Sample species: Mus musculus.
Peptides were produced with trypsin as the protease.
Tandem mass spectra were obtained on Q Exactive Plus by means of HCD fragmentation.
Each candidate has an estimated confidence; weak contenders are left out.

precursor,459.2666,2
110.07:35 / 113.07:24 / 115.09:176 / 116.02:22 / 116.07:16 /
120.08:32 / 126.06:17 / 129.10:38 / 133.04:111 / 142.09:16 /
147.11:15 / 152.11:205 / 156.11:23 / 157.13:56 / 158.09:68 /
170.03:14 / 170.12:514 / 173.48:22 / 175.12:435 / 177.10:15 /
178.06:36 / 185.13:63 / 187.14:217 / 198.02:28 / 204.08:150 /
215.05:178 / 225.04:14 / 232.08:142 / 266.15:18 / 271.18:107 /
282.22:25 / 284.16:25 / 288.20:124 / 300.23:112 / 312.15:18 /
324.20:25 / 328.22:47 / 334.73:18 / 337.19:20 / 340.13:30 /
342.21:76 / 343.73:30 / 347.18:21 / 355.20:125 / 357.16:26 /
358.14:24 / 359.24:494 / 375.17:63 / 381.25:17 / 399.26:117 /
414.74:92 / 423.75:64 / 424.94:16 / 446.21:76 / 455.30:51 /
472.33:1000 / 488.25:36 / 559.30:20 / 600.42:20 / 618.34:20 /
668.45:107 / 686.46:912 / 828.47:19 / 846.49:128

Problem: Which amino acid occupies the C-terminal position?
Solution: Arginine, R.

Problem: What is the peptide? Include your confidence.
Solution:
#1 AC[Carbamidomethyl]K[hydroxyisobutyryl]LAIR - probable, 90%

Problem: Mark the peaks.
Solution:
175.12 y1
288.20 y2
359.24 y3
472.33 y4
686.46 y5
343.73 y5++
846.49 y6
423.75 y6++
232.08 b2
446.21 b3
559.30 b4
158.09 y1-NH3
271.18 y2-NH3
342.21 y3-NH3
455.30 y4-NH3
204.08 a2
157.13 int. LA-CO
185.13 int. LA
300.23 int. K[hydroxyisobutyryl]L-CO
328.22 int. K[hydroxyisobutyryl]L
347.18 int. C[Carbamidomethyl]K[hydroxyisobutyryl]-CO
375.17 int. C[Carbamidomethyl]K[hydroxyisobutyryl]
399.26 int. K[hydroxyisobutyryl]LA
488.25 int. C[Carbamidomethyl]K[hydroxyisobutyryl]L
133.04 imm C(cam)

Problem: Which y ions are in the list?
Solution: y1, y2, y3, y4, y5 and y6.

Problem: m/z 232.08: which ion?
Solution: At m/z 232.08: b2, corresponding to the first 2 residues (AC), charge 1+.

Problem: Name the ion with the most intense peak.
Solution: m/z 472.33, ion y4, the last 4 residues (LAIR), charge 1+.